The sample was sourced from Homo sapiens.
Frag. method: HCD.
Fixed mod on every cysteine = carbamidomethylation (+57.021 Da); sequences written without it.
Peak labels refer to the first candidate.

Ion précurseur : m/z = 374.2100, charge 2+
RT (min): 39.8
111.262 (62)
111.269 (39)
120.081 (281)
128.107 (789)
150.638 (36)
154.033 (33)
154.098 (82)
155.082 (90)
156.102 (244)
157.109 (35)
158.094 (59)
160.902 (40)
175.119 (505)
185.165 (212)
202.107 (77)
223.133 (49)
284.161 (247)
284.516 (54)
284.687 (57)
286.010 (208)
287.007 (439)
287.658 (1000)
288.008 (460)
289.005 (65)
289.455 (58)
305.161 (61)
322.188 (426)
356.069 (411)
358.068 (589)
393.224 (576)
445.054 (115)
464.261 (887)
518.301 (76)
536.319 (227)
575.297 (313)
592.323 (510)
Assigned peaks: 175.119 (y1); 322.188 (y2); 393.224 (y3); 464.261 (y4); 592.323 (y5); 156.102 (b1); 284.161 (b2); 157.109 (y1-H2O); 158.094 (y1-NH3); 305.161 (y2-NH3); 575.297 (y5-NH3); 128.107 (a1); 120.081 (immonium F)
ID: (ac)-IQAAFR (uncertain); (ac)-LQAAFR (uncertain)
The sequence fits with Ile and with Leu.
Measured neutral mass: 746.405 Da